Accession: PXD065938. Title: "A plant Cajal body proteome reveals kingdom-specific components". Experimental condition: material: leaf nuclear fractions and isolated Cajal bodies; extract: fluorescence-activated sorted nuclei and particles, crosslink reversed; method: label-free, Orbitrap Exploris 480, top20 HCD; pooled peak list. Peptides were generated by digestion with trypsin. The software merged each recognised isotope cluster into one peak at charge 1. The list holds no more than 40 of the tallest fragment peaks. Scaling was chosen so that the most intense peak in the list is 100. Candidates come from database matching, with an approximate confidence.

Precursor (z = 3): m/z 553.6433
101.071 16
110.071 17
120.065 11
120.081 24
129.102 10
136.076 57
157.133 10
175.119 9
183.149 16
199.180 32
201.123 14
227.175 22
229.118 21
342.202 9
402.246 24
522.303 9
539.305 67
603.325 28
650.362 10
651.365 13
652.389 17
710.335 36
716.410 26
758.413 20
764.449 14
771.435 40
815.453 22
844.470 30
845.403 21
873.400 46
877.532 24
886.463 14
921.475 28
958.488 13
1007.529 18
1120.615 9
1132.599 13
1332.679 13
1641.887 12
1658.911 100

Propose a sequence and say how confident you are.
RVEFALQYIHGIGR (high)

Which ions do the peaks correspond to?
mz,ion
175.119,y1
402.246,y4
539.305,y5
652.389,y6
815.453,y7
603.325,b5
716.410,b6
844.470,b7
1007.529,b8
1120.615,b9
120.081,b2-NH3++
1658.911,p
101.071,immonium Q
110.071,immonium H
136.076,immonium Y

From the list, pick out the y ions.
y1, y4, y5, y6 and y7.